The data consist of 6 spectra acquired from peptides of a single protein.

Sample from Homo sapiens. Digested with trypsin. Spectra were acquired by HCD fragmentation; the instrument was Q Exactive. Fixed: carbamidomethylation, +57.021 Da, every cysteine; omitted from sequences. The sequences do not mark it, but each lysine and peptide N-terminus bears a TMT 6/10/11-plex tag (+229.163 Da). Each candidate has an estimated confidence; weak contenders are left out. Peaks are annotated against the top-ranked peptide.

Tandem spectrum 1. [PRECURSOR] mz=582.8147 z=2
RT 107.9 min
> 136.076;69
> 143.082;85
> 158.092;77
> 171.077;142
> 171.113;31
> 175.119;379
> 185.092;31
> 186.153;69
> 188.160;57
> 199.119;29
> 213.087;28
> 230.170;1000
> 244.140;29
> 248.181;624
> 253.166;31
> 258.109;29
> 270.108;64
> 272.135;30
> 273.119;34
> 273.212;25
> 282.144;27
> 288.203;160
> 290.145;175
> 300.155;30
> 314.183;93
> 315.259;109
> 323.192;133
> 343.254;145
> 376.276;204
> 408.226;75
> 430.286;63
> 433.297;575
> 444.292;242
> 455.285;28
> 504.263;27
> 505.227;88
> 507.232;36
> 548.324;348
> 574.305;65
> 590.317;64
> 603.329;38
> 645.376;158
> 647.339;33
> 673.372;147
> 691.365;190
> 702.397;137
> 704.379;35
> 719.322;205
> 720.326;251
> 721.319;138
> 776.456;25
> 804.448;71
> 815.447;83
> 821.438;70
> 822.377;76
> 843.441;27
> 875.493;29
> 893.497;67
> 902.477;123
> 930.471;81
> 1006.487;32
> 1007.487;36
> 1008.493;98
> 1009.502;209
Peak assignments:
- y1, 175.119
- y2, 290.145
- y7, 822.377
- b1, 343.254
- b2, 430.286
- b3, 590.317
- b4, 691.365
- b5, 804.448
- b6, 875.493
- y1-NH3, 158.092
- y2-H2O, 272.135
- y2-NH3, 273.119
- a1, 315.259
- a5, 776.456
- p-NH3 2+, 574.305
- tag ion, 230.170
Putative peptide: ISCTIAN[Deamidated]R
Probability correct: 0.99

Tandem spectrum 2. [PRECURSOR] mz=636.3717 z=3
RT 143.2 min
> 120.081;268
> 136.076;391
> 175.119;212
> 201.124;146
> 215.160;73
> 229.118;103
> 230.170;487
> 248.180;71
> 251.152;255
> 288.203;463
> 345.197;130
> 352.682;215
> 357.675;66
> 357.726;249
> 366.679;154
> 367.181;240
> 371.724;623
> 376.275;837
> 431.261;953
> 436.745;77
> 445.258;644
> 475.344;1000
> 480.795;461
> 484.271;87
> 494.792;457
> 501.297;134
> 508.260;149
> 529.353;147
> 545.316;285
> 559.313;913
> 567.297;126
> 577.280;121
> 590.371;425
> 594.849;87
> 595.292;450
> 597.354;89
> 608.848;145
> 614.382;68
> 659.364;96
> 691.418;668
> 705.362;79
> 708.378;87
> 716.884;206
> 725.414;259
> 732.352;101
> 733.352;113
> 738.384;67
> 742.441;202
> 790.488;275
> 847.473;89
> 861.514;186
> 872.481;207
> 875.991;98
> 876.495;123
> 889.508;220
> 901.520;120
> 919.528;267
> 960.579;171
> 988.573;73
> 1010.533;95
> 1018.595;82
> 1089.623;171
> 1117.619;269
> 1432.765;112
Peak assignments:
- y1, 376.275
- y2, 475.344
- y3, 590.371
- y4, 691.418
- y5, 790.488
- y6, 919.528
- y7, 1018.595
- b2, 501.297
- b2 2+, 251.152
- b3, 614.382
- b4, 742.441
- b4 2+, 371.724
- b5, 889.508
- b5 2+, 445.258
- b6, 988.573
- b6 2+, 494.792
- b7, 1117.619
- b7 2+, 559.313
- b8 2+, 608.848
- b10, 1432.765
- b10 2+, 716.884
- y6-H2O, 901.520
- b2-NH3, 484.271
- b3-NH3, 597.354
- b4-NH3, 725.414
- b5-NH3, 872.481
- b5-NH3 2+, 436.745
- a5, 861.514
- a6, 960.579
- a7, 1089.623
- internal VT, 201.124
- internal DL, 229.118
- F immonium, 120.081
- tag ion, 230.170
Putative peptide: RDLQFVEVTDVK
Probability correct: 0.99

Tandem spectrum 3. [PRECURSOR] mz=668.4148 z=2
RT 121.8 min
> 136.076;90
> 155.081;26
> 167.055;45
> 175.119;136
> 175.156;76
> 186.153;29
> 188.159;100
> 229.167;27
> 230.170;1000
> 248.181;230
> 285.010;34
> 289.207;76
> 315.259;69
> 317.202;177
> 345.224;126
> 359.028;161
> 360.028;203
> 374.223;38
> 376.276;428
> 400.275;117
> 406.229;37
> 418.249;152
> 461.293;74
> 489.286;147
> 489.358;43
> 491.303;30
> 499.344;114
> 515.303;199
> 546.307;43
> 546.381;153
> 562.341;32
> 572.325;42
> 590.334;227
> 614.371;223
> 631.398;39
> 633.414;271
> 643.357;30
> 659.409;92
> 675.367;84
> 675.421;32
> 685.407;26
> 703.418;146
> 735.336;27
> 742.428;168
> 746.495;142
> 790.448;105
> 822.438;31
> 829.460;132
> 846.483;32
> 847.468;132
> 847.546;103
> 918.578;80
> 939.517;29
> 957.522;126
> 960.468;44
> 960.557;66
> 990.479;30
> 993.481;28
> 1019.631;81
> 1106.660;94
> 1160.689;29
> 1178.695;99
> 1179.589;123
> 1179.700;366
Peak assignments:
- y1, 376.276
- y2, 489.358
- y3, 546.381
- y4, 633.414
- y5, 746.495
- y6, 847.546
- y7, 918.578
- y8, 1019.631
- b1, 317.202
- b2, 418.249
- b3, 489.286
- b4, 590.334
- b5, 703.418
- b6, 790.448
- b7, 847.468
- b8, 960.557
- b4-H2O, 572.325
- b5-H2O, 685.407
- b7-H2O, 829.460
- a1, 289.207
- a3, 461.293
- a4, 562.341
- a5, 675.421
- p-H2O 2+, 659.409
- tag ion, 230.170
Putative peptide: STATISGLK
Probability correct: 0.99

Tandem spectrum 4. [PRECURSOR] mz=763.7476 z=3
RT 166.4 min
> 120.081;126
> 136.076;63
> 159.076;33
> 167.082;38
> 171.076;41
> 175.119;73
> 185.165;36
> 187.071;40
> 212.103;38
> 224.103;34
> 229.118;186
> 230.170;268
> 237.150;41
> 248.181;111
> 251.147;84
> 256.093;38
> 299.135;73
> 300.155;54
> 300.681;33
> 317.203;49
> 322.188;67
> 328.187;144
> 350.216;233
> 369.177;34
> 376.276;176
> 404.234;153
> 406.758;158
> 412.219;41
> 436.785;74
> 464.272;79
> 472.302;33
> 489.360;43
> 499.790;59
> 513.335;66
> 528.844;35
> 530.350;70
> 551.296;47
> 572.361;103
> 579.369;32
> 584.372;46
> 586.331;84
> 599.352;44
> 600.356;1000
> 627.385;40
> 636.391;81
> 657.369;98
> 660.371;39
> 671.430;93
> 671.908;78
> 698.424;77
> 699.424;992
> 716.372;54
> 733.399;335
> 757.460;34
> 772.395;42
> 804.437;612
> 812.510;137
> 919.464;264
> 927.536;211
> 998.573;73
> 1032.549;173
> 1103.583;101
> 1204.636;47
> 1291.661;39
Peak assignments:
- y2, 322.188
- y6, 733.399
- y7, 804.437
- y8, 919.464
- y9, 1032.549
- y10, 1103.583
- y11, 1204.636
- y12, 1291.661
- b1, 317.203
- b2, 404.234
- b4, 600.356
- b5, 699.424
- b6, 812.510
- b7, 927.536
- b8, 998.573
- y6-NH3, 716.372
- a4, 572.361
- a5, 671.430
- internal AS, 159.076
- internal DA, 187.071
- internal ID, 229.118
- internal PSN, 299.135
- internal IDA, 300.155
- internal VID, 328.187
- internal PSNL, 412.219
- F immonium, 120.081
- tag ion, 230.170
Putative peptide: SSPVVIDASTAIDAPSNLRF
Probability correct: 0.99

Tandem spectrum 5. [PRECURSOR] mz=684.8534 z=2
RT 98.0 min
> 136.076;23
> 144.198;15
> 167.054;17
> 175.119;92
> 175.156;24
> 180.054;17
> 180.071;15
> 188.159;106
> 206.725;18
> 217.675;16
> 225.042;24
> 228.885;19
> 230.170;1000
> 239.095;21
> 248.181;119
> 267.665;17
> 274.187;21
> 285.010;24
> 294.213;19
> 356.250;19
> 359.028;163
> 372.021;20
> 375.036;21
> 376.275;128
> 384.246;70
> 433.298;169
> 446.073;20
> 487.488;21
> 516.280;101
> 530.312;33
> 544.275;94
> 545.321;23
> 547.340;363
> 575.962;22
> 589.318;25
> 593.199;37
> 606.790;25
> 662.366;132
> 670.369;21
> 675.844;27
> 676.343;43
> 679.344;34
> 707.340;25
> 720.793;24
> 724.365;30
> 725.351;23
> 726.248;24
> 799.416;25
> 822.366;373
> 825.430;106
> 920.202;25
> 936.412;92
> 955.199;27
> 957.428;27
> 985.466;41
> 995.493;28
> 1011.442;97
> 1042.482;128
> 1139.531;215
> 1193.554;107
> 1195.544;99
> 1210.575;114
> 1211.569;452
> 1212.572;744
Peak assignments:
- y1, 376.275
- y2, 433.298
- y3, 547.340
- y4, 662.366
- y5, 825.430
- y6, 985.466
- y7, 1042.482
- b2, 384.246
- b3, 544.275
- b4, 707.340
- b5, 822.366
- b6, 936.412
- y3-NH3, 530.312
- a2, 356.250
- a3, 516.280
- a4, 679.344
- p-H2O 2+, 675.844
- p-NH3 2+, 676.343
- Y immonium, 136.076
- tag ion, 230.170
Putative peptide: PGCYDNGK
Probability correct: 0.99

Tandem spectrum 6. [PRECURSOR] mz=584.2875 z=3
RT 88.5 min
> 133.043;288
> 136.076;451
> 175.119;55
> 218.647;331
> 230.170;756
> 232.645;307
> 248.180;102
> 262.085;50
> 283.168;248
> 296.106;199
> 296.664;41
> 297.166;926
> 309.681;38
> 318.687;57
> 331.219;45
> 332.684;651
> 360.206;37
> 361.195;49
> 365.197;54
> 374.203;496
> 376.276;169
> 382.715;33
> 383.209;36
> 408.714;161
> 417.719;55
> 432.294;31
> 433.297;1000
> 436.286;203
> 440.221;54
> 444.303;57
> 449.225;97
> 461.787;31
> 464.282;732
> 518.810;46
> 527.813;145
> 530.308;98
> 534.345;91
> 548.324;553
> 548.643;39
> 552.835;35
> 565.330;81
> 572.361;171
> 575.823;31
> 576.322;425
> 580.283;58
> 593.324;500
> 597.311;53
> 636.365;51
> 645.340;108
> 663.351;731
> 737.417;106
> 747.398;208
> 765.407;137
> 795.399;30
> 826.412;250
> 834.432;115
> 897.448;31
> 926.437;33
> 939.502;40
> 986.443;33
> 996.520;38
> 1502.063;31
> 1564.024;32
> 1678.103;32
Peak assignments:
- y1, 376.276
- y2, 433.297
- y3, 548.324
- y4, 663.351
- y5, 826.412
- y6, 986.443
- b2, 464.282
- b2 2+, 232.645
- b3, 593.324
- b3 2+, 297.166
- b4 2+, 332.684
- b5, 765.407
- b5 2+, 383.209
- y3-H2O, 530.308
- y4-H2O, 645.340
- b5-H2O, 747.398
- b5-H2O 2+, 374.203
- a2, 436.286
- a3, 565.330
- a5, 737.417
- internal TC, 262.085
- C(cam) immonium, 133.043
- Y immonium, 136.076
- tag ion, 230.170
Putative peptide: PHEATCYDDGK
Probability correct: 0.99

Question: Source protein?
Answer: Fibronectin (FN1, P02751).